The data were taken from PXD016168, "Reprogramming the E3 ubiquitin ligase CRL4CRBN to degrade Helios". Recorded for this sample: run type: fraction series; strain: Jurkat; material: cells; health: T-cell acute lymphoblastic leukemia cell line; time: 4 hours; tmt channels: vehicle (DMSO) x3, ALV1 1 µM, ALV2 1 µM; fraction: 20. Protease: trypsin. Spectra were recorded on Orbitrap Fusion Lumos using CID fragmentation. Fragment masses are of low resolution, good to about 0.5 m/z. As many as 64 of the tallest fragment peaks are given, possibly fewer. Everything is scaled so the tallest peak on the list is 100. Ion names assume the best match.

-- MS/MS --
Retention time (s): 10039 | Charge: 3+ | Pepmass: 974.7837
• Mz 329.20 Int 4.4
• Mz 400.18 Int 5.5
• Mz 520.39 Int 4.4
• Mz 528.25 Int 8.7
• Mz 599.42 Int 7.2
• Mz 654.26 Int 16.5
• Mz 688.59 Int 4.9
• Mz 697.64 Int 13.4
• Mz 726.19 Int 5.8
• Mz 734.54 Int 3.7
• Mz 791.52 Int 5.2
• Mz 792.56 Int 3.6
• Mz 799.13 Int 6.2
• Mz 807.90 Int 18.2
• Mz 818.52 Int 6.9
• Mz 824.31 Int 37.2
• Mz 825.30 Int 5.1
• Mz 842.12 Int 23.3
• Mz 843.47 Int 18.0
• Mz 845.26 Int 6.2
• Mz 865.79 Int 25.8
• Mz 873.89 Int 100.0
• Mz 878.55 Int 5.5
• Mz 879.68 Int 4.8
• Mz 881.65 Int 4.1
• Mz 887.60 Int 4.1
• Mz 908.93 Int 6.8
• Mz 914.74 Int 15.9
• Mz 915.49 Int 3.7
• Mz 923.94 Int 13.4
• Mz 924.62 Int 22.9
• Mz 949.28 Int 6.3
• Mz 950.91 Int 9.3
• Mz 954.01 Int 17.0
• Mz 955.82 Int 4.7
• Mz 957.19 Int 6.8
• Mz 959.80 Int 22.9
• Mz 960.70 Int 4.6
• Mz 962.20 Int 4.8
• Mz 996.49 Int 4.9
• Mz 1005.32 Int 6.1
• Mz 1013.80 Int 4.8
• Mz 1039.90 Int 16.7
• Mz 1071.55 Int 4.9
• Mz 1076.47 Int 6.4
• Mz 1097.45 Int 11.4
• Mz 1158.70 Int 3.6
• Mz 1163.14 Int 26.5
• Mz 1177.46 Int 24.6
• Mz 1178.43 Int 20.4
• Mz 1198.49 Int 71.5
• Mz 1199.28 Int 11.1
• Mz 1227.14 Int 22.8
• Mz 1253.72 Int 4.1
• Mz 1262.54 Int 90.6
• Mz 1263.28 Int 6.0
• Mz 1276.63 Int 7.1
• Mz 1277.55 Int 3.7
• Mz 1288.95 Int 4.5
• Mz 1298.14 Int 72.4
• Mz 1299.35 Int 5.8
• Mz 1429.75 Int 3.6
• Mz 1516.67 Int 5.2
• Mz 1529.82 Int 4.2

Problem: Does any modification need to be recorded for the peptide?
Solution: Yep: a TMT 6/10/11-plex tag on the N-terminus, carbamidomethylation on C18 and oxidation on M25.

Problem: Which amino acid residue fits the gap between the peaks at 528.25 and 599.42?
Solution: A gap of 71.17 fits alanine (A), residue mass 71.04.

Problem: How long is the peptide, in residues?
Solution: It contains 26 residues.

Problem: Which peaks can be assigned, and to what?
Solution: {"329.20": "y2", "400.18": "y3", "528.25": "y5", "599.42": "y6", "654.26": "b10^2", "697.64": "b11^2", "824.31": "b14^2", "845.26": "y8", "873.89": "b15^2", "923.94": "b16^2", "959.80": "b17^2", "1039.90": "b18^2", "1076.47": "y10", "1097.45": "b19^2", "1177.46": "y11", "1178.43": "y11 isotope", "1198.49": "b21^2", "1262.54": "b23^2", "1276.63": "y12", "1277.55": "y12 isotope"}

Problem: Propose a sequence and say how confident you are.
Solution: [TMT6plex]-ESTFGYVHGVSGPVVTAC[Carbamidomethyl]DMAGAAM[Oxidation]Y [0.99]

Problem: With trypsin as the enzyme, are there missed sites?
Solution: No, none.